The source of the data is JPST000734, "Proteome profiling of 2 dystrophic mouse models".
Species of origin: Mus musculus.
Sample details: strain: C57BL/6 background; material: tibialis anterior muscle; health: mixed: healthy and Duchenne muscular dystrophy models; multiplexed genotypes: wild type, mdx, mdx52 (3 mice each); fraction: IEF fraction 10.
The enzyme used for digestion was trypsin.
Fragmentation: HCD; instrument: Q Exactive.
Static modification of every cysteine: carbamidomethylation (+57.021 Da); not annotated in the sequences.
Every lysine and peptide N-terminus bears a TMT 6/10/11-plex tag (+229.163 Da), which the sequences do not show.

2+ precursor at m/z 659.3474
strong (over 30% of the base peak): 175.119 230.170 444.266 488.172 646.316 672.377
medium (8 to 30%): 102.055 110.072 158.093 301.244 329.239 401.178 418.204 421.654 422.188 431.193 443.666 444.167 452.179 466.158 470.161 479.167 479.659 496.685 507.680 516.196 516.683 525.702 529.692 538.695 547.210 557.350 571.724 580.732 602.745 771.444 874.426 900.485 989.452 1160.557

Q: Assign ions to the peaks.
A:
immonium E 102.055
y1-NH3+ 158.093
y1+ 175.119
whole tag 230.170
a1+ 301.244
b1+ 329.239
y3-NH3+ 401.178
y3+ 418.204
b2+ 444.266
b3+ 557.350
y5+ 646.316
b4+ 672.377
b5+ 771.444
y7+ 874.426
b6+ 900.485
y8+ 989.452

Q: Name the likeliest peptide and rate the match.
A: VDIDVENER 0.99

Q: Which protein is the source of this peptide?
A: Interferon-gamma-inducible GTPase Ifgga4 protein (F830016B08Rik, G3UWE2), residues 185 to 193.

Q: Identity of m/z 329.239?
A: You are looking at b1+ at m/z 329.239, which corresponds to the first residue (V), charge 1+.

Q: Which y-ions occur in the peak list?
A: y1, y3, y5, y7 and y8.